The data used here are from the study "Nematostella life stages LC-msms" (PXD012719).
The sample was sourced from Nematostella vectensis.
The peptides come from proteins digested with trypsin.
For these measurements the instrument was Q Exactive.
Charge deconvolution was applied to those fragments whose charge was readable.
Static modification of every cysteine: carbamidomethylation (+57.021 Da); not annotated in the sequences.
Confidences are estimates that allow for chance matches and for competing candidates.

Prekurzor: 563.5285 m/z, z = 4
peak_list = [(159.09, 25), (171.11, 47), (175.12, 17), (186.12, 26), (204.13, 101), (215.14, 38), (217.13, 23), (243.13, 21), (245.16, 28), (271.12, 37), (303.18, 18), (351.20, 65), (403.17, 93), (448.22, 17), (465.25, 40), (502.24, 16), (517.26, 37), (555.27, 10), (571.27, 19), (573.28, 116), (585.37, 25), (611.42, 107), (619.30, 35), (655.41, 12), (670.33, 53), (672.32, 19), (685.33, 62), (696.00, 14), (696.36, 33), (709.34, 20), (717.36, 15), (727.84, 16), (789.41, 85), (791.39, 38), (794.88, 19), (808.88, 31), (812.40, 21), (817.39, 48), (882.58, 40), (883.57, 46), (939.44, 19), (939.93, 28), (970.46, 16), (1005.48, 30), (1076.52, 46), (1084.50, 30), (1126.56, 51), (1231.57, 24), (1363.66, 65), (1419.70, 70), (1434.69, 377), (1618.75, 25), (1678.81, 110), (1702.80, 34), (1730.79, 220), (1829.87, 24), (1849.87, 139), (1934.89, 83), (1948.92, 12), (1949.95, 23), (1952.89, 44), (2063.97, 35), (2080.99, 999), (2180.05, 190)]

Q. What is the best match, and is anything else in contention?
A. AVMRDPFAMRPFFGYNFGK (99%)

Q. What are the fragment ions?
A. 171.11 is b2; 186.12 is y2-H2O; 204.13 is y2; 351.20 is y3; 403.17 is int. MRD; 448.22 is y4-NH3; 465.25 is y4; 502.24 is int. VMRD; 555.27 is b5-H2O; 573.28 is b5; 670.33 is b6; 685.33 is y6; 709.34 is y12-NH3++; 789.41 is a7; 791.39 is y13++; 812.40 is b14++; 817.39 is b7; 1076.52 is y9; 1363.66 is y11; 1419.70 is b12; 1434.69 is y12; 1678.81 is y14; 1949.95 is y16; 2063.97 is y17-NH3; 2080.99 is y17; 2180.05 is y18

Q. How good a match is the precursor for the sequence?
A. The computed m/z is 563.5289; the error is therefore -0.8 ppm.

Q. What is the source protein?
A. phosphoenolpyruvate carboxykinase (GTP) (NEMVEDRAFT_v1g166171, A7S417), residues 474 to 492 (shared; other genes: 1).

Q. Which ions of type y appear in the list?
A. y2, y3, y4, y6, y9, y11, y12, y13, y14, y16, y17 and y18.